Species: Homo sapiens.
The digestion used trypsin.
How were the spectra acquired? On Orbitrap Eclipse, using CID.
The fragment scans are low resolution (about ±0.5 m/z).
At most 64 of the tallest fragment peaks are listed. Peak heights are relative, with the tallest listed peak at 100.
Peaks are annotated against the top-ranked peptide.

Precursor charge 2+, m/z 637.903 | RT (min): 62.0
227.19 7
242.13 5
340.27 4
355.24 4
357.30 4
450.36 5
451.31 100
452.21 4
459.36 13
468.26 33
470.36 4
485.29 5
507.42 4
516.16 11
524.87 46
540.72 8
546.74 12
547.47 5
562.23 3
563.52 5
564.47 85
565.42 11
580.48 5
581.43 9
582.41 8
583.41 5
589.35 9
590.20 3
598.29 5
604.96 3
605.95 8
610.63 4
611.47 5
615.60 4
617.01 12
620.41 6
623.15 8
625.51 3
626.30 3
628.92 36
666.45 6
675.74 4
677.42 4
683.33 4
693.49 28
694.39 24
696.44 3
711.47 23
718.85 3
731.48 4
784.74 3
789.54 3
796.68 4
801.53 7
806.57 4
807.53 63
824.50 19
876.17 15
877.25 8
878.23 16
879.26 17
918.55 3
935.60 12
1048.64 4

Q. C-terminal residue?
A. Lysine, K.

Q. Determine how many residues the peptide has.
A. Residues: 8.

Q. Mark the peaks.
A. {"227.19": "b2", "340.27": "b3", "450.36": "b4-H2O", "451.31": "y1", "452.21": "y1 isotope", "459.36": "y5-H2O 2+", "468.26": "b4 or y5 2+", "524.87": "y6 2+", "547.47": "y2-NH3", "564.47": "y2", "565.42": "y2 isotope", "581.43": "y7 2+", "582.41": "b5", "628.92": "precursor-H2O 2+", "693.49": "y3", "711.47": "b6", "789.54": "y4-H2O", "806.57": "b7-H2O", "807.53": "y4", "824.50": "b7", "918.55": "y5-NH3", "935.60": "y5", "1048.64": "y6"}

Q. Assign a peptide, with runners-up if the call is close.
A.
1. LLLQNELK[+304.2071] (prob. 99%)

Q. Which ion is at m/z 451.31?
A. m/z 451.31 is labelled y1, which refers to the last residue (K), charge 1+.

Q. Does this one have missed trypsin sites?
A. Count: 0.

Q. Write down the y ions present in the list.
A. y1, y2, y3, y4, y5, y6 and y7.